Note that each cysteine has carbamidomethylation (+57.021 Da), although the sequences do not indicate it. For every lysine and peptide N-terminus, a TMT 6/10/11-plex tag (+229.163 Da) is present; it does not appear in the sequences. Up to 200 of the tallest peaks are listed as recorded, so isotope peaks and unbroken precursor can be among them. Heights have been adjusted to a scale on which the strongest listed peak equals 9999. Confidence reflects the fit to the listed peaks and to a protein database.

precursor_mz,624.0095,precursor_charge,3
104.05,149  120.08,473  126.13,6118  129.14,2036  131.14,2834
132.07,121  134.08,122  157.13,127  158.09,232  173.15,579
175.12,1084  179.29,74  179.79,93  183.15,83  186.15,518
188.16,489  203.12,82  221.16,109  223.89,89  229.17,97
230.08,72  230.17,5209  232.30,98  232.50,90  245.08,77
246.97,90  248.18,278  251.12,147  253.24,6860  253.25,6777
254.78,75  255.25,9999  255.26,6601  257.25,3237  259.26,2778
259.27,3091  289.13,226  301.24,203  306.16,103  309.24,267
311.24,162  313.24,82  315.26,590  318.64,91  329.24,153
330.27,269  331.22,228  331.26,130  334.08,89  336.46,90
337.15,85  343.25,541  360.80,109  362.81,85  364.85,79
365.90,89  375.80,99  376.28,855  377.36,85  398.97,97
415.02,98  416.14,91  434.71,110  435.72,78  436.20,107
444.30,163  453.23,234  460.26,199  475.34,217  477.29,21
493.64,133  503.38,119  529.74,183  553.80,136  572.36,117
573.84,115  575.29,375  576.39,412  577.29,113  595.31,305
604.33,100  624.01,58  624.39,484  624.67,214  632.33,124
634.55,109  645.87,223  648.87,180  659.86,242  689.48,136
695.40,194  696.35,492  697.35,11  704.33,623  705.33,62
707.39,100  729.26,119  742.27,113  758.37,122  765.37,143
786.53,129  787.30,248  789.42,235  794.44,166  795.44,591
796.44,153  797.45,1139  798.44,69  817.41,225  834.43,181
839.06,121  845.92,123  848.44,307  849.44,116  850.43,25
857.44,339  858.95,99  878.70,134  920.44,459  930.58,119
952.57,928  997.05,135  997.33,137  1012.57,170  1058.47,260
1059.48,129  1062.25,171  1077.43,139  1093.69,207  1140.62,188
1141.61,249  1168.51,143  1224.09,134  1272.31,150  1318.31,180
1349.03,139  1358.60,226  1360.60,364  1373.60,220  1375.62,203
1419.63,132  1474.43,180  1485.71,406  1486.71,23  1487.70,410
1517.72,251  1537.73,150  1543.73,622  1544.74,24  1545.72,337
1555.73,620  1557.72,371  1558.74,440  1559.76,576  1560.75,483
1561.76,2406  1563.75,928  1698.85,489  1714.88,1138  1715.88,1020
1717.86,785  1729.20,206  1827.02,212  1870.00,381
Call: TEDELKGSVFMR - 90%
PTMs: only the fixed ones | Monoisotopic mass: 1869.0072 Da | Protein: Vitellogenin domain-containing protein (MGAL_10B068583, A0A8B6DJL7) | Observed mass: 1869.007 Da | Residues whose order the peaks leave open: G7-S8
Peak annotations: Imm-M = 104.05, Imm-F = 120.08, reporter ion = 126.13, reporter ion = 129.14, reporter ion = 131.14, y1-NH3 = 158.09, y1 = 175.12, cleaved tag = 230.17, y2-NH3 = 289.13, y2 = 306.16, b1 = 331.22, y3-NH3 = 436.20, y3 = 453.23, b2 = 460.26, b3 = 575.29, prec+++ = 624.01, b8++ = 659.86, y6 = 696.35, y6 M+1 = 697.35, b4 = 704.33, b4 M+1 = 705.33, a5 = 789.42, b5 = 817.41, prec = 1870.00

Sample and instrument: Organism of origin: Mytilus galloprovincialis. Experimental condition: material: oocytes; multiplexed conditions: seawater control, DMSO 1.5 M, ethylene glycol 1.5 M, each cryoprotectant with flash freezing or monitored slow freezing; fraction: 5. Protease for the digest: trypsin. The mass spectrometer used for acquisition was LTQ Orbitrap Elite.